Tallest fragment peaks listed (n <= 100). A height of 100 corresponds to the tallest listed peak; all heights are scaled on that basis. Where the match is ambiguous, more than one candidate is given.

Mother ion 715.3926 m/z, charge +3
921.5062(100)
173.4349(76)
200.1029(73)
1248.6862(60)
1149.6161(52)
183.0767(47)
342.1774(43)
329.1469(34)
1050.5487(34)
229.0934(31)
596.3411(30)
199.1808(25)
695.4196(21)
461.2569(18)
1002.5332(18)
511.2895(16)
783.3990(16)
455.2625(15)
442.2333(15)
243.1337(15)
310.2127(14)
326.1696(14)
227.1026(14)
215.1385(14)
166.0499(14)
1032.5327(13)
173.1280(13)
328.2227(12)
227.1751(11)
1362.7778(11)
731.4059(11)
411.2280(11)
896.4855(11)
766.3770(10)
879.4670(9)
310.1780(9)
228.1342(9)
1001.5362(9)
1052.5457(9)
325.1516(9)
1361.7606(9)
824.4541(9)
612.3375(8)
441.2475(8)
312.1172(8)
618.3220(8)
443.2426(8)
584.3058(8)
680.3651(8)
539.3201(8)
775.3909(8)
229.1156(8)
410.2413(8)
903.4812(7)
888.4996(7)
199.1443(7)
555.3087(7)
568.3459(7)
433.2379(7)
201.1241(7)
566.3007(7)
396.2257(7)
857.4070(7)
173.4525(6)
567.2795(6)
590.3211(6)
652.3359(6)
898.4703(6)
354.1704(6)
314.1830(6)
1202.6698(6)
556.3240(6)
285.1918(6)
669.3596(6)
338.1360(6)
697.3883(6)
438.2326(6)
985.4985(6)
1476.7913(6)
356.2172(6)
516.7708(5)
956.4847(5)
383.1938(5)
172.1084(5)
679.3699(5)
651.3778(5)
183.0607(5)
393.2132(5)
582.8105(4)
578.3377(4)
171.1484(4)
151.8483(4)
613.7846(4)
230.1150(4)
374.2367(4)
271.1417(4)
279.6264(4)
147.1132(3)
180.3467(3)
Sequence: AQELINNIVVEPEVGKTYK (prob. 99%)
Elemental formula: C96H158N24O31
Theoretical neutral mass: 2143.1525 Da
Precursor error: +1.6 ppm
Bonds covered: 16 of 18
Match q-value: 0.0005
Observed mass: 2143.156 Da
Identified fragments:
* 147.11 = y1
* 310.18 = y2
* 411.23 = y3
* 539.32 = y4
* 596.34 = y5
* 824.45 = y7
* 921.51 = y8
* 461.26 = y8++
* 1050.55 = y9
* 1149.62 = y10
* 1248.69 = y11
* 1361.76 = y12
* 200.10 = b2
* 329.15 = b3
* 442.23 = b4
* 555.31 = b5
* 669.36 = b6
* 783.40 = b7
* 896.49 = b8
* 393.21 = y3-H2O
* 578.34 = y5-H2O
* 1032.53 = y9-H2O
* 516.77 = y9-H2O++
* 566.30 = y10-H2O++
* 183.08 = b2-NH3
* 312.12 = b3-NH3
* 652.34 = b6-NH3
* 766.38 = b7-NH3
* 879.47 = b8-NH3
* 172.11 = a2
* 171.15 = internal VV-CO
* 199.14 = internal VV
* 215.14 = internal EL-CO
* 227.10 = internal EP
* 228.13 = internal IN
* 229.09 = internal NN
* 243.13 = internal EL
* 285.19 = internal VGK
* 326.17 = internal VEP
* 342.18 = internal INN
* 356.22 = internal ELI
* 383.19 = internal PEVG
* 441.25 = internal NNIV
* 455.26 = internal LINN
* 511.29 = internal PEVGK
* 612.34 = internal PEVGKT
Looks chimeric with: IITVNGVINASQAK (2+, m/z 714.42): b2 227.18, b3 328.22, y6 618.32, y7 731.41, y10 1001.54

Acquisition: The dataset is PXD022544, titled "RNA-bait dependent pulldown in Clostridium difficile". Species: Clostridioides difficile 630. Conditions of this sample: strain: 630; material: cell lysate; extract: RNA-bait pull-down eluate (streptavidin beads). The proteins had been digested by trypsin. Instrument: Orbitrap Fusion, HCD.